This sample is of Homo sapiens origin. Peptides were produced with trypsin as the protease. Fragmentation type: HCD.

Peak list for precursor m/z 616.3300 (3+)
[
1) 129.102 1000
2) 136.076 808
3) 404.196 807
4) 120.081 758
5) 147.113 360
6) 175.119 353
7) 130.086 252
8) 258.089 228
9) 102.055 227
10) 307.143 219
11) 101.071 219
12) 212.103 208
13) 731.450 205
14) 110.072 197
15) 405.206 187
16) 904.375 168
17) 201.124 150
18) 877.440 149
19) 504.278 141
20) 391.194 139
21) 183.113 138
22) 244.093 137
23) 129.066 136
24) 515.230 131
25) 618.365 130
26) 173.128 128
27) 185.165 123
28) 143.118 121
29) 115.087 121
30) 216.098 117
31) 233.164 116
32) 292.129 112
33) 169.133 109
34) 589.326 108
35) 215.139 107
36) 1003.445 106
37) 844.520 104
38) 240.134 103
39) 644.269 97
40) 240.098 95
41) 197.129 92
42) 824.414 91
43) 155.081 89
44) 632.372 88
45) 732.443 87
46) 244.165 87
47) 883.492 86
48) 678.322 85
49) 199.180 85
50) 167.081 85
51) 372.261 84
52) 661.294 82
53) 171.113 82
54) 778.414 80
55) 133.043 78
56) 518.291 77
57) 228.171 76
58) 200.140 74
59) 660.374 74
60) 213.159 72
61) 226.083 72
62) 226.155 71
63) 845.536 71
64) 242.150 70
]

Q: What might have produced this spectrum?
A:
1. VKVYQLLVNEQEPC[+57.0215]K (prob. 0.99)

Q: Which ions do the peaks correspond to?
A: 101.071 imm Q, 102.055 imm E, 129.102 y1-H2O, 130.086 y1-NH3, 133.043 imm C(cam), 136.076 imm Y, 147.113 y1, 228.171 b2, 307.143 y2, 391.194 int(VYQ), 404.196 y3, 504.278 int(VYQL), 515.230 y4-H2O, 618.365 b5, 644.269 y5-NH3, 661.294 y5, 731.450 b6, 844.520 b7, 904.375 y7, 1003.445 y8